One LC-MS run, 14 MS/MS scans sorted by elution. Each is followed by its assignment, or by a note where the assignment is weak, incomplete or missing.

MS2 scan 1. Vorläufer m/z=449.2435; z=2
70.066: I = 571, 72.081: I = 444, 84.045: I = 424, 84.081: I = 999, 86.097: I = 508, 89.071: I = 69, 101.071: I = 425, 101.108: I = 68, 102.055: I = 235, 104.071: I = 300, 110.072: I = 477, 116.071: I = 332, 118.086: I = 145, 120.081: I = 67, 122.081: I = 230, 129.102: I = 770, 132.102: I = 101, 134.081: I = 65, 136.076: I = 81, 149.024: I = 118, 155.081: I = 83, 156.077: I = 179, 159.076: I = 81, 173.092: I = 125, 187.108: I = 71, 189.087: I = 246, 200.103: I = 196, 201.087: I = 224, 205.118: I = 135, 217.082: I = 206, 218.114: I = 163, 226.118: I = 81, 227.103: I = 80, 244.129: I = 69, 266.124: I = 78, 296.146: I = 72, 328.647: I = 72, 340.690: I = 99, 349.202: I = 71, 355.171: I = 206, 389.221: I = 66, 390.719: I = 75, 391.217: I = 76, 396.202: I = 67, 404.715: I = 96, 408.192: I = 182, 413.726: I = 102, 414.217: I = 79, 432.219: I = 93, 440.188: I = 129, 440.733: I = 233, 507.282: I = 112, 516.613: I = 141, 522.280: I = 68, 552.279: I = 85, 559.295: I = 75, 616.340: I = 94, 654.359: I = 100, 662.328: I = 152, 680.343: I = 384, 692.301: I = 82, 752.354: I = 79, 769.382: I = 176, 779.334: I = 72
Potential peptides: {"KDSIVHQA": "90%"}
Chemical formula: C38H64N12O13; Precursor mass error: +1.0 ppm; Explained intensity: 44%; Bond coverage: 5 of 7; Residues whose order the peaks leave open: S3-V5
Peak identities: 72.081: immonium V | 84.045: immonium Q-NH3 | 84.081: immonium K-NH3 | 86.097: immonium L/I | 101.071: immonium Q | 101.108: a1 | 110.072: immonium H | 200.103: y2-H2O | 201.087: y2-NH3 | 218.114: y2 | 226.118: b2-H2O | 227.103: b2-NH3 | 244.129: b2 | 340.690: b6^2 | 355.171: y3 | 396.202: b7-NH3^2 | 404.715: b7^2 | 440.733: parent-NH3^2 | 654.359: y6 | 752.354: y7-NH3 | 769.382: y7

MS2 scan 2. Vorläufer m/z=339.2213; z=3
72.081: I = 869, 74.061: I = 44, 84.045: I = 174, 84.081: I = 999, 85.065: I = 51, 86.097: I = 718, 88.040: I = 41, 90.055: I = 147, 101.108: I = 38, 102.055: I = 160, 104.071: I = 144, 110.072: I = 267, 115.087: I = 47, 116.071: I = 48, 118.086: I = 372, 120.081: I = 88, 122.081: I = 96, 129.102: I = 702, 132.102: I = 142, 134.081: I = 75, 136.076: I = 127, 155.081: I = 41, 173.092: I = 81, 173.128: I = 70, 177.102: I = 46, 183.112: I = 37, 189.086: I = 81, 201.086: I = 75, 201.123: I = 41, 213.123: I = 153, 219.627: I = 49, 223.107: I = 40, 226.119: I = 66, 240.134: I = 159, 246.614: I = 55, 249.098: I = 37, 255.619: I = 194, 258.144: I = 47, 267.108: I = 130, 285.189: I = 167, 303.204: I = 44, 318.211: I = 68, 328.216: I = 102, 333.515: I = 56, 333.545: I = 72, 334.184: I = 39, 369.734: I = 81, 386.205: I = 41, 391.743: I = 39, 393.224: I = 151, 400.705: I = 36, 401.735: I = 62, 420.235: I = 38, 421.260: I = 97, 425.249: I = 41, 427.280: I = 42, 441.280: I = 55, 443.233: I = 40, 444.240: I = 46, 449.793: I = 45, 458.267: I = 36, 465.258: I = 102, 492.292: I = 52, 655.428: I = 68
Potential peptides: no reliable match

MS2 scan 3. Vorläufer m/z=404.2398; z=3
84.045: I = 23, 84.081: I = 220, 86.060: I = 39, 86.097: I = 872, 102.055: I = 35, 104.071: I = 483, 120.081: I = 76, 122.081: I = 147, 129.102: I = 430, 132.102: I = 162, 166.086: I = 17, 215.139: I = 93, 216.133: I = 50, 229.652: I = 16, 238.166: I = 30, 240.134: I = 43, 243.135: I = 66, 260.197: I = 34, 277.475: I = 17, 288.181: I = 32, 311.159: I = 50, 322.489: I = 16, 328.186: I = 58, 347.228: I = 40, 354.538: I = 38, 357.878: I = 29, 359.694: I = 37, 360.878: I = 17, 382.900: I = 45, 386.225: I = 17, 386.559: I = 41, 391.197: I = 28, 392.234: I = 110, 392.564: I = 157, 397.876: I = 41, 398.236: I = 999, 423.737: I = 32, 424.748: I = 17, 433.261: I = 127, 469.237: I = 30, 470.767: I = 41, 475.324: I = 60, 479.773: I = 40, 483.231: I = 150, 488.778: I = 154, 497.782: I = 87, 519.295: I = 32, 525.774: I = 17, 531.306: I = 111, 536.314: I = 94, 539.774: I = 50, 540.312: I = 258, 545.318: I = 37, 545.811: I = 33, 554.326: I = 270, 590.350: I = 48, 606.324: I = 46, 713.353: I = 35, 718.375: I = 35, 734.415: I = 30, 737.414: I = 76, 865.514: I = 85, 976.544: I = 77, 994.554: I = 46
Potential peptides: unknown

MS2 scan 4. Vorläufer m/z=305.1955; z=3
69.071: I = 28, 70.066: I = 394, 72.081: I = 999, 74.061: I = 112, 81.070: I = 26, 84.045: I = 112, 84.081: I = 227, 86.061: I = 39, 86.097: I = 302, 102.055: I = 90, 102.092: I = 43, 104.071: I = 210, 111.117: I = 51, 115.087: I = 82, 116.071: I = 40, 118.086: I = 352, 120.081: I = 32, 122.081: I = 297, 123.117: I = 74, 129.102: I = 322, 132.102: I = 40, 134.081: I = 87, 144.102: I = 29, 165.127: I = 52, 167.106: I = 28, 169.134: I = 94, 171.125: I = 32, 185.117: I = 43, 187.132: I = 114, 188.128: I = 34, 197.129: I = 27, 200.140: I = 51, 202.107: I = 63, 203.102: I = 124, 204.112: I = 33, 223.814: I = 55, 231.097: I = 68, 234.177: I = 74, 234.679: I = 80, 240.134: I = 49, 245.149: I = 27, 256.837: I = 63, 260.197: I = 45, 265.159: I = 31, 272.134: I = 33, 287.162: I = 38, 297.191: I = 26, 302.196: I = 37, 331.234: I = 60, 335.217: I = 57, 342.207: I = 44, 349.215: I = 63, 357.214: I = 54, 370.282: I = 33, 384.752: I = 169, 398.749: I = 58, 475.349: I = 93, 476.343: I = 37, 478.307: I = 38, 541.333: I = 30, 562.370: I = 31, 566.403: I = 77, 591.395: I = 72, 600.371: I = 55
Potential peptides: {"TEKKIPVV": "70%"}
Peak identities: 70.066: immonium P | 72.081: immonium V | 74.061: a1 | 84.045: immonium E-H2O | 84.081: immonium K-NH3 | 86.097: immonium L/I | 102.055: immonium E | 118.086: y1 | 169.134: internal PV-CO | 197.129: internal PV | 203.102: a2 | 231.097: b2 | 349.215: b6^2 | 370.282: internal KKI | 398.749: b7^2 | 600.371: b5

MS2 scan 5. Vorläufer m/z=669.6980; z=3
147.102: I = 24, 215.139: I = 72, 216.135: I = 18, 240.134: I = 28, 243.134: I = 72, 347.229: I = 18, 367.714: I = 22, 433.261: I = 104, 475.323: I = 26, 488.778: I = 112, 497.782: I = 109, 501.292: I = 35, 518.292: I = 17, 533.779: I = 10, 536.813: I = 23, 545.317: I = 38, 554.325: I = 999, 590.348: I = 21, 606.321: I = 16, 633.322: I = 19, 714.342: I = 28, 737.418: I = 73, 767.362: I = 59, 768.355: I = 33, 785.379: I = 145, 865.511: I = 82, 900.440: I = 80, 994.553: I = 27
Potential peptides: no reliable match

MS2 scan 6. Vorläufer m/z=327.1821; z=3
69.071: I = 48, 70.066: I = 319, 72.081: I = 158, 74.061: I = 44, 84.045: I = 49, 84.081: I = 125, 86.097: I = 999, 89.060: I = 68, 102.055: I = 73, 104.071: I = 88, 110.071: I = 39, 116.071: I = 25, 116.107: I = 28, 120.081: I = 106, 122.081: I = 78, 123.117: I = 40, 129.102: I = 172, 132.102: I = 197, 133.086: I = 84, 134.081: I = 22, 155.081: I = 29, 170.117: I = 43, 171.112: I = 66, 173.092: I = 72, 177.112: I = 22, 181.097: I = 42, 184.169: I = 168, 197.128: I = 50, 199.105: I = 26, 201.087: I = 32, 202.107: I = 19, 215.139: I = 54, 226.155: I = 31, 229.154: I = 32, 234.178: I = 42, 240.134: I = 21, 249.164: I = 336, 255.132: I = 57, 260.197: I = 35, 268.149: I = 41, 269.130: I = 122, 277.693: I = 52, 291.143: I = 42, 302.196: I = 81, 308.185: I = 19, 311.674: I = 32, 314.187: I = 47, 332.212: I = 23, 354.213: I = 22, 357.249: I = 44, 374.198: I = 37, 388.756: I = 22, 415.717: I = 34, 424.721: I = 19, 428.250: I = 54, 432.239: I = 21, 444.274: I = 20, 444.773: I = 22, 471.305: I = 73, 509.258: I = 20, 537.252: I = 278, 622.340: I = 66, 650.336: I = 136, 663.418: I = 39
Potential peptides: {"RENHIPTL": "80%"}
Peak identities: 70.066: immonium P | 74.061: immonium T | 84.045: immonium E-H2O | 86.097: immonium L/I | 102.055: immonium E | 110.071: immonium H | 132.102: y1 | 215.139: y2-H2O | 269.130: b4^2 | 374.198: b6^2 | 415.717: b7-H2O^2 | 424.721: b7^2 | 509.258: a4 | 537.252: b4 | 622.340: a5 | 650.336: b5

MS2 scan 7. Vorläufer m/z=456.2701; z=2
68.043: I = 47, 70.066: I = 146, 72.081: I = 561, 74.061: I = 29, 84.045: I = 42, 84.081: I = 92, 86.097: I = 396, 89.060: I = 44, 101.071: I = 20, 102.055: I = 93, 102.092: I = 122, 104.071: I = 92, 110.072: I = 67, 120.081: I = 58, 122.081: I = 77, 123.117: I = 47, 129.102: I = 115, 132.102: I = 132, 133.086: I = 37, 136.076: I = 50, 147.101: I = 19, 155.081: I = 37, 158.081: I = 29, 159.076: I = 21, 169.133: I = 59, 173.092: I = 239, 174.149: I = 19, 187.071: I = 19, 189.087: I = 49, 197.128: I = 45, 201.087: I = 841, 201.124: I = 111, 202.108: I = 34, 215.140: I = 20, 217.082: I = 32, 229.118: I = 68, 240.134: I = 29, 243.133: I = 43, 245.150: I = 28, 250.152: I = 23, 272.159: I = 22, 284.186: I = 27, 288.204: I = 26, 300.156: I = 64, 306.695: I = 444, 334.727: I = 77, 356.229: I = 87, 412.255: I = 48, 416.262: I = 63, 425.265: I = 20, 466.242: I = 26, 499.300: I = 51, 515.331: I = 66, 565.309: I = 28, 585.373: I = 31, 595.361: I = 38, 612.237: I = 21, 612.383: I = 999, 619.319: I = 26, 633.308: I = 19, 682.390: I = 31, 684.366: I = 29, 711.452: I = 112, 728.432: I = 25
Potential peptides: {"AEVPVQRL": "95%"}
Chemical formula: C40H70N12O12; Precursor mass error: +2.2 ppm; Explained intensity: 73%; Bond coverage: 6 of 7; Residues whose order the peaks leave open: A1-E2
Peak identities: 70.066: immonium P | 72.081: immonium V | 84.045: immonium E-H2O | 86.097: immonium L/I | 101.071: immonium Q | 102.055: immonium E | 132.102: y1 | 169.133: internal VP-CO | 173.092: a2 | 197.128: internal VP | 201.087: b2 | 201.124: internal EV-CO | 229.118: internal EV | 272.159: a3 | 288.204: y2 | 300.156: b3 | 306.695: y5^2 | 356.229: y6^2 | 416.262: y3 | 515.331: y4 | 595.361: y5-NH3 | 612.383: y5 | 711.452: y6

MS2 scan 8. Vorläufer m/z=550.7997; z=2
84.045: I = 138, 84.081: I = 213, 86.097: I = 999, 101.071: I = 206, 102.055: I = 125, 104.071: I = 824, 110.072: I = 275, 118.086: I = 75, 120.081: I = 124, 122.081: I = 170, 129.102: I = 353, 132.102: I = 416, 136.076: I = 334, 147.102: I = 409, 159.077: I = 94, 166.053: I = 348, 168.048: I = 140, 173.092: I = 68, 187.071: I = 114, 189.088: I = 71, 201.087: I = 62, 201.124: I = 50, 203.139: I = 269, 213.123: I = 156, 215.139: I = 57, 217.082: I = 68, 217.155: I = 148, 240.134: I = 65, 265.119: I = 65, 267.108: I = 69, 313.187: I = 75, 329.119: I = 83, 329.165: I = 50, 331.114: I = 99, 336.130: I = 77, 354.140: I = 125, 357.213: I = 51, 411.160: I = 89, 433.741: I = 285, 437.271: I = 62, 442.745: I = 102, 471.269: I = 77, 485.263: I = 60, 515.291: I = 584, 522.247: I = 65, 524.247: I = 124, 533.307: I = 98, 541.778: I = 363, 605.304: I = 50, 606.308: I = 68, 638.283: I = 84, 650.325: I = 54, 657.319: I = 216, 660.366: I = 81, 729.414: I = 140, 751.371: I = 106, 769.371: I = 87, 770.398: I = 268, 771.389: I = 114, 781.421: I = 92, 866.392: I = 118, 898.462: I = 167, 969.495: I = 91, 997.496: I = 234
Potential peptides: {"KEVNEGIQAL": "90%"}
Chemical formula: C47H81N13O17; Precursor mass error: -2.3 ppm; Explained intensity: 31%; Bond coverage: 5 of 9; Residues whose order the peaks leave open: K1-V3, N4-G6
Peak identities: 84.045: immonium E-H2O | 84.081: immonium K-NH3 | 86.097: immonium L/I | 101.071: immonium Q | 102.055: immonium E | 132.102: y1 | 203.139: y2 | 240.134: b2-H2O | 313.187: y3-H2O | 329.165: b6^2 | 357.213: b3 | 657.319: b6 | 770.398: b7 | 898.462: b8 | 969.495: b9

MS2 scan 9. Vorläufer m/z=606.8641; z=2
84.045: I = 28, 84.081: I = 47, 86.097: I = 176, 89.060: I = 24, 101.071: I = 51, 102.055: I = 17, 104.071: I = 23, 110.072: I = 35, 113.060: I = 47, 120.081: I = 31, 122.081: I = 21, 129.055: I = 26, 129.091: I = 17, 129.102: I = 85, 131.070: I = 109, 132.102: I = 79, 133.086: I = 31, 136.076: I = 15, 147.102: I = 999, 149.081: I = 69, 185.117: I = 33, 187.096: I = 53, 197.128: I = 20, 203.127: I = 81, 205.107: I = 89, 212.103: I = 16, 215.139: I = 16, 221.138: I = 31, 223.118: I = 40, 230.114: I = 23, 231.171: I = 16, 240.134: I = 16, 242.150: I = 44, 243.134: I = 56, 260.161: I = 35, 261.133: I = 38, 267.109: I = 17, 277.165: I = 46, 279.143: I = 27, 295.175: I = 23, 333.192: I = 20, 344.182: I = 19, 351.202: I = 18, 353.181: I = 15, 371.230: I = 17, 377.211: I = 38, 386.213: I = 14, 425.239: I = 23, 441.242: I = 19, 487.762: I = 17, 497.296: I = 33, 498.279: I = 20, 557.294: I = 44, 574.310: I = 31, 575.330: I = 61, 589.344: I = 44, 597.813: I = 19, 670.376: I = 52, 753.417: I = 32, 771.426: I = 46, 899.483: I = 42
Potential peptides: unidentified

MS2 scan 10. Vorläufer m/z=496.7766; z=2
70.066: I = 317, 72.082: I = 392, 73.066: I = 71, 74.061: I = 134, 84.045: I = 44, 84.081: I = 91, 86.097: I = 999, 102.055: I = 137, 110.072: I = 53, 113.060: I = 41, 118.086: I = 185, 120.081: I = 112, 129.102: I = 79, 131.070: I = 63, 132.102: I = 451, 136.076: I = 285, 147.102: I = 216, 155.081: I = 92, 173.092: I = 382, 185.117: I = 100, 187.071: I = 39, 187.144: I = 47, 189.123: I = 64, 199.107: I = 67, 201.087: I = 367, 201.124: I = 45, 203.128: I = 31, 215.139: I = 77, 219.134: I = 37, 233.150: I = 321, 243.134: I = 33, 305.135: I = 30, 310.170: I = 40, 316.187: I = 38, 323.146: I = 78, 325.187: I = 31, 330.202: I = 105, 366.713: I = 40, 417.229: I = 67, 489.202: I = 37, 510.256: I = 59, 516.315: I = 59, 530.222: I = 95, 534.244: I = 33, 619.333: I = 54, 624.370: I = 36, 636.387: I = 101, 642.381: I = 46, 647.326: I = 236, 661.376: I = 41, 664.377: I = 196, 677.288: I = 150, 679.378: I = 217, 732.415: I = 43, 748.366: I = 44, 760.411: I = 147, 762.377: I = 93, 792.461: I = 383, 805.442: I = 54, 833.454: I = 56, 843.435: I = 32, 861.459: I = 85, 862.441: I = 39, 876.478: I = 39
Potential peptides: {"AELYREVL": "95%"}
Chemical formula: C45H73N11O14; Precursor mass error: +4.8 ppm; Explained intensity: 48%; Bond coverage: 5 of 7; Residues whose order the peaks leave open: A1-E2, R5-E6
Peak identities: 72.082: immonium V | 84.045: immonium E-H2O | 86.097: immonium L/I | 102.055: immonium E | 132.102: y1 | 136.076: immonium Y | 173.092: a2 | 201.087: b2 | 215.139: internal EL-CO | 243.134: internal EL | 516.315: y4 | 679.378: y5 | 762.377: b6 | 792.461: y6 | 843.435: b7-H2O

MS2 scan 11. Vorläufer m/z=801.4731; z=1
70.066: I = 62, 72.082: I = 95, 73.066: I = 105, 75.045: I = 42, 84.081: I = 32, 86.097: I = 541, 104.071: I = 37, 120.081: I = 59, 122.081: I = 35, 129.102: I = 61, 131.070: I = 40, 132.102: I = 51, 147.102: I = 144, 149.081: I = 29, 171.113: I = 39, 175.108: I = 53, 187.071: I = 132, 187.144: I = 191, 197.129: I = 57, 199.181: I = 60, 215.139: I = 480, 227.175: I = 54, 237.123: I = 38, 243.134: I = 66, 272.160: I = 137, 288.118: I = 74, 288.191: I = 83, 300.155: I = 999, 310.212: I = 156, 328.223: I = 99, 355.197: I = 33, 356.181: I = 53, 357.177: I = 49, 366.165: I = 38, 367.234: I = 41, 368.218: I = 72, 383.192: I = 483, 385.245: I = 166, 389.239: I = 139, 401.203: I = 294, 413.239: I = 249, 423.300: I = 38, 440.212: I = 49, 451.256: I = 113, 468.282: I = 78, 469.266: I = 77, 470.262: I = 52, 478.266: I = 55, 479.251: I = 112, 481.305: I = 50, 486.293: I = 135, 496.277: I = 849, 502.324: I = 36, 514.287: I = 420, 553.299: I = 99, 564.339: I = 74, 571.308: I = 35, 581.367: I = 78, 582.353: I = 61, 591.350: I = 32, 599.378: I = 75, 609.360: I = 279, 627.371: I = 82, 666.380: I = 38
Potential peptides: {"GELITIGV": "90%"}
Chemical formula: C36H64N8O12; Precursor mass error: +1.8 ppm; Explained intensity: 67%; Bond coverage: 5 of 7; Residues whose order the peaks leave open: G1-E2, G7-V8
Peak identities: 72.082: immonium V | 86.097: immonium L/I | 171.113: internal IG | 175.108: y2 | 187.071: b2 | 187.144: internal IT-CO | 197.129: internal IT-H2O | 199.181: internal LI-CO | 215.139: internal IT | 227.175: internal LI | 243.134: internal EL | 272.160: a3 | 288.191: y3 | 300.155: b3 | 310.212: internal LIT-H2O | 328.223: internal LIT | 385.245: a4 | 389.239: y4 | 413.239: b4 | 486.293: a5 | 496.277: b5-H2O | 502.324: y5 | 514.287: b5 | 599.378: a6 | 609.360: b6-H2O | 627.371: b6 | 666.380: b7-H2O

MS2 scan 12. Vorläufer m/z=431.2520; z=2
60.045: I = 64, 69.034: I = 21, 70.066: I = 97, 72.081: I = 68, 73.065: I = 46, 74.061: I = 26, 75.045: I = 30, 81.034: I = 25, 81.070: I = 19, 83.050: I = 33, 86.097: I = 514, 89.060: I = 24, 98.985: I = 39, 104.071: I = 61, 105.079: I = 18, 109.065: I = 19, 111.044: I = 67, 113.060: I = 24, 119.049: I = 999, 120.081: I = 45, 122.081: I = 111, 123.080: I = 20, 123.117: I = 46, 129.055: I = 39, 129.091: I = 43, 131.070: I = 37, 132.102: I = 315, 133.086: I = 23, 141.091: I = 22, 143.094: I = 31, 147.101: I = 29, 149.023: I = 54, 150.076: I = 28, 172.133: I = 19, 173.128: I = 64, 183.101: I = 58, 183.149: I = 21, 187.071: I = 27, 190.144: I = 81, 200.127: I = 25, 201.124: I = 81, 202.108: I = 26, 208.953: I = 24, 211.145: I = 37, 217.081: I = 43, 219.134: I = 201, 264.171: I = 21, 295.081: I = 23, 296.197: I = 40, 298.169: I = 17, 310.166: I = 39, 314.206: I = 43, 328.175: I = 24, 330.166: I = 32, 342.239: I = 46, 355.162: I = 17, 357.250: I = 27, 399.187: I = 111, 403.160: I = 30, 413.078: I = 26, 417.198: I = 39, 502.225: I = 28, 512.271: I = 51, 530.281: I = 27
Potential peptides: no peptide assigned

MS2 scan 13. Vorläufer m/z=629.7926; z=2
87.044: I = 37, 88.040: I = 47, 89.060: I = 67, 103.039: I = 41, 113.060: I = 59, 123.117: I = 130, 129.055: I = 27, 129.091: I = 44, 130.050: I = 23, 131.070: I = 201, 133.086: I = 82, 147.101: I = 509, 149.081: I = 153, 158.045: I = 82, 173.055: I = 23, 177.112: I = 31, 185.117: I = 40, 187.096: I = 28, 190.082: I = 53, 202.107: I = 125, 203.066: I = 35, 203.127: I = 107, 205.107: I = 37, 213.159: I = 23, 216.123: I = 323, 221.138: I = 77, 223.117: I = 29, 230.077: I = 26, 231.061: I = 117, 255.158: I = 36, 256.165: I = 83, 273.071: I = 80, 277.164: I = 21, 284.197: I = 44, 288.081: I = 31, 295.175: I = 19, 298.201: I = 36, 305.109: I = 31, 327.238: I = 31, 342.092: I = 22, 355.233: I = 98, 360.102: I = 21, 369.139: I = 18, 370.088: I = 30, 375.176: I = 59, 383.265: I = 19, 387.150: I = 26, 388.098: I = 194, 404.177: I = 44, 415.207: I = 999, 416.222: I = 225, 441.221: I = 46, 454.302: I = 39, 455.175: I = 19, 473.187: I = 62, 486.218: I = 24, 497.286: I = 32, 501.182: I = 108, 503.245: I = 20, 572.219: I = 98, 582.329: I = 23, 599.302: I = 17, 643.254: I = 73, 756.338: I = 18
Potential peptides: {"[Acetyl]-DDDIAALVVDNG": "99%"}
Chemical formula: C52H83N13O23; Precursor mass error: -1.5 ppm; Explained intensity: 21%; Bond coverage: 10 of 11; Residues whose order the peaks leave open: N11-G12
Peak identities: 88.040: immonium D | 130.050: a1 | 158.045: b1 | 173.055: y2-NH3 | 190.082: y2 | 273.071: b2 | 288.081: y3-NH3 | 305.109: y3 | 360.102: a3 | 370.088: b3-H2O | 387.150: y4-NH3 | 388.098: b3 | 404.177: y4 | 473.187: a4 | 486.218: y5-NH3 | 501.182: b4 | 503.245: y5 | 572.219: b5 | 599.302: y6-NH3 | 643.254: b6 | 756.338: b7

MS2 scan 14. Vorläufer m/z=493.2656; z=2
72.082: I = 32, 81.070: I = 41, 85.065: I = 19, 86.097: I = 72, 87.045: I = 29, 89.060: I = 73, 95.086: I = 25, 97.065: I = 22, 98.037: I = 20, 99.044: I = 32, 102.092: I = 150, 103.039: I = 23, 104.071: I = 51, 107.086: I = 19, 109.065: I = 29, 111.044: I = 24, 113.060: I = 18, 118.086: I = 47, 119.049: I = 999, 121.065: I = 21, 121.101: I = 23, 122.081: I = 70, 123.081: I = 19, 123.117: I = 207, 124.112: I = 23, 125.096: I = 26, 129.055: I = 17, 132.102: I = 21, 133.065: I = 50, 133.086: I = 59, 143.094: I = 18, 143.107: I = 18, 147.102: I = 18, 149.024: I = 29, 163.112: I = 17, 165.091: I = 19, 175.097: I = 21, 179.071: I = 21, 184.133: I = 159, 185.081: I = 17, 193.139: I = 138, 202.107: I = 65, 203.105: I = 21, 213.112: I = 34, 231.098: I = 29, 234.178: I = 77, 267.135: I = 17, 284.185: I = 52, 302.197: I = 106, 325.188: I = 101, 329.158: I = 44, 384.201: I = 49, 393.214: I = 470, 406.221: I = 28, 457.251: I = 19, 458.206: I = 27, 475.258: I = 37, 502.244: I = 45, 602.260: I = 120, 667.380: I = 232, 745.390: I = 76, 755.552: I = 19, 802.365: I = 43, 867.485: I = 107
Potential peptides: no confident match

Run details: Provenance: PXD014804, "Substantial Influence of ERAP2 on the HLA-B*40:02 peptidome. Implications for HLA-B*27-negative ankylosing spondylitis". Sample origin: Homo sapiens. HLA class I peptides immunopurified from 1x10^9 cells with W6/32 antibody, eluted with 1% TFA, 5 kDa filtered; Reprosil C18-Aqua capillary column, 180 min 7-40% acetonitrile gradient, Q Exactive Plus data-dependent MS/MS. The sample: strain: HMy2.C1R transfected with HLA-B*40:02; material: B lymphoblastoid cells; extract: HLA class I-bound peptides (W6/32 immunoaffinity, acid elution). Undigested sample; no protease applied. The experiment used HCD for fragmentation.